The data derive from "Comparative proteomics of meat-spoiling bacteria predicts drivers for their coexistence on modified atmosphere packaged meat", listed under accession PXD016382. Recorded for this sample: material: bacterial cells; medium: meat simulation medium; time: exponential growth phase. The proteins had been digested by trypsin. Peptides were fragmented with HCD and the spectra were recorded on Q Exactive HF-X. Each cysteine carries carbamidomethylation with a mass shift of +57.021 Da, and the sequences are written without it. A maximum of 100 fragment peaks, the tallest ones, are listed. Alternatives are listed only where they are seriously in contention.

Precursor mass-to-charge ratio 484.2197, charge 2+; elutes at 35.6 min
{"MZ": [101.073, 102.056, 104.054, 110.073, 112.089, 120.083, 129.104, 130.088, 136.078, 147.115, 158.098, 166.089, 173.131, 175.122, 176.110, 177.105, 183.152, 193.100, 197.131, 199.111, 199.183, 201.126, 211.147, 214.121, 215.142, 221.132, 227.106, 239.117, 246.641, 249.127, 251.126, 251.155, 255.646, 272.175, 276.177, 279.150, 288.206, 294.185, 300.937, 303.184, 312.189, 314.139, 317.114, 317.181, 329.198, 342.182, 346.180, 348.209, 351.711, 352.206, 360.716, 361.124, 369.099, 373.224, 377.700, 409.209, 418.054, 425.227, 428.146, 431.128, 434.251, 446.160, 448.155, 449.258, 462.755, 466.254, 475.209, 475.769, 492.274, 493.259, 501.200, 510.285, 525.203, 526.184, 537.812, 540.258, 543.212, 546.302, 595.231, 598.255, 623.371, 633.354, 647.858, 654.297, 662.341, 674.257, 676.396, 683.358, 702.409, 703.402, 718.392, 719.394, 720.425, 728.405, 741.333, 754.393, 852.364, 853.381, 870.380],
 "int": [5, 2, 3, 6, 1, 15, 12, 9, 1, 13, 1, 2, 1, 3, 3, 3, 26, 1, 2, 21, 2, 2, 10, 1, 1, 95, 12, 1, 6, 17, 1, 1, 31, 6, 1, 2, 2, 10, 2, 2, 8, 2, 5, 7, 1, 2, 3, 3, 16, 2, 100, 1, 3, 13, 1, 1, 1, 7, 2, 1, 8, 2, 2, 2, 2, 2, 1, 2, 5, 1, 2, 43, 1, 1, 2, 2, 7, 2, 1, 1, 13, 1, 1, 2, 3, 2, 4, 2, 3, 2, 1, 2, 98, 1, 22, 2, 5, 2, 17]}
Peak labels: 147.115 -> y1, 294.185 -> y2, 425.227 -> y3, 540.258 -> y4, 654.297 -> y5, 741.333 -> y6, 870.380 -> y7, 227.106 -> b2, 314.139 -> b3, 543.212 -> b5, 674.257 -> b6, 129.104 -> y1-18, 130.088 -> y1-17, 276.177 -> y2-18, 852.364 -> y7-18, 525.203 -> b5-18, 526.184 -> b5-17, 199.111 -> a2, 102.056 -> imm E, 104.054 -> imm M, 120.083 -> imm F
Best candidate: PESNDMFK
Confidence: 99%
Modifications: none; Elemental formula: C41H62N10O15S; Theoretical neutral mass: 966.4117 Da; Error: +13.6 ppm; Matched intensity: 21%; Bond coverage: 7 of 7; From protein: UPF0342 protein RAK27_15575 (RAK27_15575, A0AAW9JTA1); Taxon: Carnobacterium maltaromaticum; Residues the ladder does not order: none